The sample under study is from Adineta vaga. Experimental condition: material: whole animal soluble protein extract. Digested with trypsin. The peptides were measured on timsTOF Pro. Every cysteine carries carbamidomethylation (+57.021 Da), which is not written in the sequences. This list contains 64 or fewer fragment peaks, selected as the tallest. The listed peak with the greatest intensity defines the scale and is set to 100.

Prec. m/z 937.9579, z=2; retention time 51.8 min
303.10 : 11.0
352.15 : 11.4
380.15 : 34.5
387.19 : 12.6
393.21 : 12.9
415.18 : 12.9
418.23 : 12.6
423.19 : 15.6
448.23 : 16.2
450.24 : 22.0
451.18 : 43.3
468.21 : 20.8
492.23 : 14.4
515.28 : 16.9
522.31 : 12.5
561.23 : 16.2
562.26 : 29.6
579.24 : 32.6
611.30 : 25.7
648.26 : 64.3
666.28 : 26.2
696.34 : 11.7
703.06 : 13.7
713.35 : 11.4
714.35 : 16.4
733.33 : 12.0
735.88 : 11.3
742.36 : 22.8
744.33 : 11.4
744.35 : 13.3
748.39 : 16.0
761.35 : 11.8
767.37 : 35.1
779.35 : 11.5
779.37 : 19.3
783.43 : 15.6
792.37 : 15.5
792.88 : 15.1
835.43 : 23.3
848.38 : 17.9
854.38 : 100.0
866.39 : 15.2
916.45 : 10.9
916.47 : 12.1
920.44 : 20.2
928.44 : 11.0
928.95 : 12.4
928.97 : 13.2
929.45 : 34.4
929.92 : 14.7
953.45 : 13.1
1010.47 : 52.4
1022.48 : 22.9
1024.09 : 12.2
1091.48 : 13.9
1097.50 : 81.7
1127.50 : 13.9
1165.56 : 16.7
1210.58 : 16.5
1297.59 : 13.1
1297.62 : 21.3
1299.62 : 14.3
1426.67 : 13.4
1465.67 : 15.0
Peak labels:
y4	522.31
y6	748.39
y7	835.43
y10	1165.56
y12++	713.35
y14++	792.37
b3	393.21
b4	450.24
b7	767.37
b8	854.38
b10	1127.50
y13-NH3	1465.67
y13-NH3++	733.33
b9-H2O	1022.48
prec-H2O++	928.95
prec-NH3++	929.45
Candidates: {"KYTGPYGSWSPEYLAR": "secure, 99%"}
Formula: C88H123N21O25 | Monoisotopic mass: 1873.8999 Da | Precursor error: +0.7 ppm | Share of listed intensity explained: 28% | Bond coverage: 9 of 15 | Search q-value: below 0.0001 | Residues whose order the peaks leave open: K1-Y2, P5-Y6, P11-E12, Y13-R16